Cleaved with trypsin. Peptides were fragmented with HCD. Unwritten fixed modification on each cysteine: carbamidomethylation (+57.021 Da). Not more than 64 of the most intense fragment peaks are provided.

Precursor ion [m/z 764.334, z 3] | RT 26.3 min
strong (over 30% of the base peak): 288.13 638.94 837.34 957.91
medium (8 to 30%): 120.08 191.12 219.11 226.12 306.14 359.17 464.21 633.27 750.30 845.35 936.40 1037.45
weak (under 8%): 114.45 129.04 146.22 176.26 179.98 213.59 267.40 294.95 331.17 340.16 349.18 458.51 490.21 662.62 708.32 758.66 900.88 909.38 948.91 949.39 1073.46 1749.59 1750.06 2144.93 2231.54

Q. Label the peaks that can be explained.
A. {"349.18": "y3 +SSR", "464.21": "y4 +D", "750.30": "y8", "837.34": "y9 +S", "936.40": "y10 +V", "1073.46": "y11 +H", "845.35": "y17^2", "909.38": "y18^2 +Q", "957.91": "y19^2 +P", "662.62": "y20^3 +A", "219.11": "b2 +AF", "306.14": "b3 +S", "331.17": "y3-H2O", "900.88": "y18-NH3^2", "948.91": "y19-H2O^2", "949.39": "y19-NH3^2", "288.13": "b3-H2O", "359.17": "b4-H2O", "191.12": "a2", "758.66": "precursor-NH3^3", "226.12": "int(PQ)", "340.16": "int(PQN)", "120.08": "imm(F)"}

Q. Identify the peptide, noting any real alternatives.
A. AFSAPQNSESQAHVSGGGDDSSR
Confidence: 0.99
Also possible: -